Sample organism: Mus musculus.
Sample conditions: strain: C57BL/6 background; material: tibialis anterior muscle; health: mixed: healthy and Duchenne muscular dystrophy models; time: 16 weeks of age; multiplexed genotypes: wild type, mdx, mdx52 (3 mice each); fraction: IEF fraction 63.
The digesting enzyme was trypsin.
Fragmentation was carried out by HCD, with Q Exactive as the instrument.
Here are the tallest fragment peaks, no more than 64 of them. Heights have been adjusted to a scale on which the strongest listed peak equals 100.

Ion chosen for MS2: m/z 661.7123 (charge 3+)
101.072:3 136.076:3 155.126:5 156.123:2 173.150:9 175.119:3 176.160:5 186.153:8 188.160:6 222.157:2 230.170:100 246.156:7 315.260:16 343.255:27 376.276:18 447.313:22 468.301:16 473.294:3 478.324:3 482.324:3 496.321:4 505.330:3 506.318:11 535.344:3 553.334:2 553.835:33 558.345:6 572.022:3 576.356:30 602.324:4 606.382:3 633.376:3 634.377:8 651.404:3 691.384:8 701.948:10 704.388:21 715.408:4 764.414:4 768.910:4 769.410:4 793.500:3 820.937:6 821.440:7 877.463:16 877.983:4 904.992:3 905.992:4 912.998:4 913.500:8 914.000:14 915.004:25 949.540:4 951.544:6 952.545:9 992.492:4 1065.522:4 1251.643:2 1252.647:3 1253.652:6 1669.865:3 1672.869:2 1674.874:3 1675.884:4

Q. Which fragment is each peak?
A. {"y(1) +K(tmt)": 376.276, "y(2) +A": 447.313, "y(3) +E": 576.356, "y(4) +D": 691.384, "y(5) +W": 877.463, "y(6) +D": 992.492, "y(9)++ +YQK(tmt)": 820.937, "b(1) +(tmt)-L": 343.255, "b(2) +Y": 506.318, "b(3) +Q": 634.377, "b(4)++ +K(tmt)": 496.321, "b(5)++ +D": 553.835, "b(7)++ +WD": 704.388, "b(8)++ +E": 768.910, "y(3)-H2O": 558.345, "a(1)": 315.260, "a(2)": 478.324, "a(3)": 606.382, "internal-K(tmt)D": 473.294, "internal-YQK(tmt)D": 764.414, "imm. Q": 101.072, "imm. Y": 136.076, "intact tag": 230.170, "b(8)++ iso1": 769.410, "y(9)++ iso1": 821.440}

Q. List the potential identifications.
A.
1) (tmt)-LYQK(tmt)DWDEAK(tmt)	very high, 99%

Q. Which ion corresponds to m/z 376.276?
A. m/z 376.276 represents y(1), namely the last residue (K), charge 1+.

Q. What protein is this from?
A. Nebulin (Neb, A0A571BF58), residues 4210 to 4219.